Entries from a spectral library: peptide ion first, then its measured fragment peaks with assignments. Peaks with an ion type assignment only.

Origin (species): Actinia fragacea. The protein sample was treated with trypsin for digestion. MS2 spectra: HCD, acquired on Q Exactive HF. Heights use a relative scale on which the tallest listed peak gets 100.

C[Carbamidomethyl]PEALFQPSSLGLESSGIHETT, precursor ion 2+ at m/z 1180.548
120.080;6 [imm. F]  133.042;4 [a1]  227.102;9 [int. PE]  230.095;5 [a2]  240.079;4 [b2-H2O]  258.090;14 [b2]
267.108;12 [int. HE]  276.133;5 [int. FQ]  298.138;16 [int. PEA]  369.120;5 [b3-H2O]  387.131;47 [b3]  411.222;12 [int. PEAL]
430.173;10 [a4]  440.157;7 [b4-H2O]  458.168;71 [b4]  487.212;20 [y4]  543.255;21 [a5]  558.287;5 [int. PEALF]
571.250;56 [b5]  657.318;5 [y6]  686.347;4 [int. PEALFQ]  690.323;16 [a6]  718.319;31 [b6]  744.346;7 [y7]
831.379;15 [y8]  846.377;28 [b7]  960.418;10 [y9]  1130.525;16 [y11]  1330.643;5 [y13]  1331.647;6 [y13 M+1]
1496.711;16 [y15-H2O]  1514.724;100 [y15]  1624.766;10 [y16-H2O]  1625.762;29 [y16-NH3]  1642.775;5 [y16]  1789.850;18 [y17]
1902.927;7 [y18]  1973.962;5 [y19]
Confidence in the match: 99%

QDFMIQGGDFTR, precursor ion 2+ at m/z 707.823
101.071;16 [a1]  104.053;12 [imm. M]  120.081;40 [imm. F]  175.118;18 [y1]  216.097;13 [a2]  226.081;22 [b2-H2O]
227.065;12 [b2-NH3]  242.149;4 [int. IQ]  244.092;43 [b2]  251.120;6 [int. FM-CO]  263.102;6 [int. DF]  276.166;4 [y2]
279.116;8 [int. FM]  363.165;4 [a3]  373.149;15 [b3-H2O]  374.132;35 [b3-NH3]  391.159;54 [b3]  394.141;6 [int. DFM]
423.233;32 [y3]  504.187;13 [b4-H2O]  505.170;12 [b4-NH3]  522.199;11 [b4]  595.280;11 [y5]  617.271;7 [b5-H2O]
635.277;5 [b5]  652.302;78 [y6]  698.815;30 [precursor-H2O^2]  745.327;4 [b6-H2O]  762.349;12 [y7-H2O]  763.333;38 [b6]
780.359;100 [y7]  893.442;80 [y8]  1024.483;47 [y9]  1171.548;36 [y10]  1286.577;10 [y11]
Confidence in the match: 99%

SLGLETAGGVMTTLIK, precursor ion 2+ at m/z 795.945
102.055;6 [imm. E]  129.103;11 [y1-H2O]  130.087;8 [y1-NH3]  143.118;24 [int. LG-CO]  147.113;19 [y1]  171.113;26 [int. LG]
173.129;58 [a2]  201.124;43 [b2]  215.140;6 [int. TL]  240.135;5 [b3-H2O]  243.134;10 [int. LE]  258.145;100 [b3]
260.197;14 [y2]  300.155;10 [int. GLE]  343.234;27 [a4]  371.229;13 [b4]  373.281;7 [y3]  401.201;6 [int. GLET]
472.275;7 [a5]  474.328;15 [y4]  482.260;7 [b5-H2O]  500.272;8 [b5]  575.376;15 [y5]  654.346;6 [b7-H2O]
686.876;5 [y14-H2O^2]  706.416;28 [y6]  805.483;6 [y7]  862.506;21 [y8]  919.526;93 [y9]  990.564;50 [y10]
1091.612;79 [y11]  1202.646;12 [y12-H2O]  1220.653;58 [y12]  1390.757;17 [y14]
Confidence in the match: 99%

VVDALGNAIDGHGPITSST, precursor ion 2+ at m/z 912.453
110.071;22 [imm. H]  171.148;46 [a2]  189.086;20 [y2-H2O]  199.143;35 [b2]  207.096;17 [y2]  286.138;31 [int. VDA]
300.154;22 [int. DAL]  314.169;67 [b3]  357.212;18 [a4]  385.206;66 [b4]  399.221;39 [int. VDAL]  470.294;11 [a5]
498.289;15 [b5]  569.272;68 [y12-H2O^2]  662.331;15 [y7]  740.387;16 [b8]  799.385;13 [y8]  856.410;30 [y9]
971.438;37 [y10]  1084.521;35 [y11]  1155.558;22 [y12]  1269.603;22 [y13]  1308.608;10 [y14-H2O]  1309.598;11 [y14-NH3]
1326.622;100 [y14]  1429.738;14 [b15]  1439.704;23 [y15]  1510.732;9 [y16]  1625.766;17 [y17]
Confidence in the match: 99%

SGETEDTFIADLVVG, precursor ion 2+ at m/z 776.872
102.055;15 [imm. E]  120.080;24 [imm. F]  145.060;11 [b2]  175.107;100 [y2]  187.071;8 [int. GE]  199.143;10 [int. VV]
201.122;10 [int. DL-CO]  229.117;12 [int. DL]  274.102;18 [b3]  300.154;28 [int. IAD]  328.185;9 [int. DLV]  357.136;7 [b4-H2O]
375.148;13 [b4]  399.221;19 [int. ADLV]  447.219;13 [int. FIAD]  486.178;14 [b5-H2O]  504.191;11 [b5]  619.219;15 [b6]
702.252;11 [b7-H2O]  720.260;21 [b7]  849.319;51 [b8-H2O]  867.330;58 [b8]  962.401;12 [b9-H2O]  980.414;48 [b9]
1033.432;8 [b10-H2O]  1051.446;20 [b10]  1148.469;17 [b11-H2O]  1166.479;92 [b11]  1261.552;14 [b12-H2O]  1279.564;10 [b12]
Confidence in the match: 99%